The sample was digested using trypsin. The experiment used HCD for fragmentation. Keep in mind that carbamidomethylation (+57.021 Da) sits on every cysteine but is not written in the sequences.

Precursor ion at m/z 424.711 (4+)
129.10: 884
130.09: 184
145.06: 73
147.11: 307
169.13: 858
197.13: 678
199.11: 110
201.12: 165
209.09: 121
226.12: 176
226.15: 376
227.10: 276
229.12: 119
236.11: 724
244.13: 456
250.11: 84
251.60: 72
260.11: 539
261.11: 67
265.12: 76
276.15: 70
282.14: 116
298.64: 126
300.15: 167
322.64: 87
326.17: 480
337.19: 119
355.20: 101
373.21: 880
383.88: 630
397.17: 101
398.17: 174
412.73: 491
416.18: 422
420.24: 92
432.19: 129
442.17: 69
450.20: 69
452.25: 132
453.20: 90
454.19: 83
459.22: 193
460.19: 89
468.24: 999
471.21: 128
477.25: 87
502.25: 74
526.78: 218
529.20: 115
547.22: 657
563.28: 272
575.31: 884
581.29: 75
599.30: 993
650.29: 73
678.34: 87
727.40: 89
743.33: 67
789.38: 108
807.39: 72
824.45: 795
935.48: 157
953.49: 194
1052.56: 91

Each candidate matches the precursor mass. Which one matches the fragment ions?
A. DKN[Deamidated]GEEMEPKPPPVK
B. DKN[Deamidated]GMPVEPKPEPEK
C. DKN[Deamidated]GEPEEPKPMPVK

Best fit: B

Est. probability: 99%
Interpreted peaks: 129.10 y1-H2O | 130.09 y1-NH3 | 147.11 y1 | 169.13 int(PV-CO) | 197.13 int(PV) | 201.12 int(VE-CO) | 226.12 b2-H2O | 226.15 int(PK) | 227.10 b2-NH3 | 229.12 int(VE) | 244.13 b2 | 276.15 y2 | 300.15 y5++ | 322.64 b6++ | 326.17 int(PVE) | 355.20 y3-H2O | 373.21 y3 | 383.88 y10+++ | 398.17 b4-H2O | 412.73 y7++ | 416.18 b4 | 432.19 int(KN[Deamidated]GM) | 452.25 int(EPKP) | 453.20 int(PEPE) | 468.24 y8-H2O++ | 477.25 y8++ | 502.25 y4 | 526.78 y9++ | 529.20 b5-H2O | 547.22 b5 | 575.31 y10++ | 581.29 y5-H2O | 599.30 y5 | 678.34 int(PKPEPE) | 727.40 y6 | 743.33 b7 | 824.45 y7 | 935.48 y8-H2O | 953.49 y8 | 1052.56 y9